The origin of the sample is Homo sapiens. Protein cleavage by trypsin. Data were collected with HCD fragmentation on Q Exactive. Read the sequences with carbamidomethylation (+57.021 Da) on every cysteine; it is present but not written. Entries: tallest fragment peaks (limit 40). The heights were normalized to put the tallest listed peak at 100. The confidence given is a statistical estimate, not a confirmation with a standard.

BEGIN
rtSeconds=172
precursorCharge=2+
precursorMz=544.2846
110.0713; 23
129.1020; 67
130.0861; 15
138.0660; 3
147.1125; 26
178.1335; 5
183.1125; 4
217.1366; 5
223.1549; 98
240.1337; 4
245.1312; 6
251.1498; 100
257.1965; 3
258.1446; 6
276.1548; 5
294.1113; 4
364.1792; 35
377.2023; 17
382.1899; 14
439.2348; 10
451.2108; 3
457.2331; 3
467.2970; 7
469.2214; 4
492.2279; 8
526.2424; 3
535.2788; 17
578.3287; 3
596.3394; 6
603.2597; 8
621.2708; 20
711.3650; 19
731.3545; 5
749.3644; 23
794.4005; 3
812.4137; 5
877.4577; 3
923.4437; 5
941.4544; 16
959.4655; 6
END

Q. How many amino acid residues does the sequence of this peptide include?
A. Length: 9 residues.

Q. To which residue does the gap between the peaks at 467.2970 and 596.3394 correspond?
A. Gap 129.0424: glutamate (E), residue mass 129.0426.

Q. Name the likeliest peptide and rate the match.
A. (pyro)-QVKKEDTEK [near certain]

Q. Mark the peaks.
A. 129.1020 y1-H2O | 130.0861 y1-NH3 | 147.1125 y1 | 183.1125 a2 | 258.1446 y2-H2O | 276.1548 y2 | 377.2023 y3 | 439.2348 y7++ | 467.2970 b4 | 492.2279 y4 | 535.2788 prec-H2O++ | 578.3287 b5-H2O | 596.3394 b5 | 603.2597 y5-H2O | 621.2708 y5 | 711.3650 b6 | 731.3545 y6-H2O | 749.3644 y6 | 794.4005 b7-H2O | 812.4137 b7 | 877.4577 y7 | 923.4437 b8-H2O | 941.4544 b8

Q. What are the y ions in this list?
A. y1, y2, y3, y4, y5, y6 and y7.

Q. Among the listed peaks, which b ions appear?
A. b4, b5, b6, b7 and b8.

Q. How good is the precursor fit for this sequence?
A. That is an error of -1.0 ppm, since the calculated m/z is 544.2851.